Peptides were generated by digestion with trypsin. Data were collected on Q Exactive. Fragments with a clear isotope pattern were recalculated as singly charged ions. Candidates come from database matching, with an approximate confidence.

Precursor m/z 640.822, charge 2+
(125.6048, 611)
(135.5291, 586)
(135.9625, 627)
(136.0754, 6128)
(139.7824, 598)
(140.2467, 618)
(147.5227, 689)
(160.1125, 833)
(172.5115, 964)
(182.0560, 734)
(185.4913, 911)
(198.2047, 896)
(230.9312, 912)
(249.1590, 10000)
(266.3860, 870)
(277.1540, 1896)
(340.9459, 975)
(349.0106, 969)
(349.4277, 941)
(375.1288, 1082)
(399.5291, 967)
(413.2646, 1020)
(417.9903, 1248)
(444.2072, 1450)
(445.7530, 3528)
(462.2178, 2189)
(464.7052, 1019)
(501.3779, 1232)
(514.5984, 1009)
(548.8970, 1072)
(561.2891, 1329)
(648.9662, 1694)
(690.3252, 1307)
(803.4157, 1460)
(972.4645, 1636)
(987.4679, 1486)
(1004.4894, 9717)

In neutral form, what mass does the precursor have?
1279.629 Da = 2 × (m/z − 1.00728).

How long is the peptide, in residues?
It contains 11 residues.

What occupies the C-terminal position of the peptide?
Lysine [K].

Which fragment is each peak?
249.16 a2
1004.49 y9
136.08 imm. Y
462.22 y4
277.15 b2
987.47 y9-17
803.42 y7
444.21 y4-18
561.29 y5
690.33 y6

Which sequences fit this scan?
YLNSLEVEDAK (prob. 99%)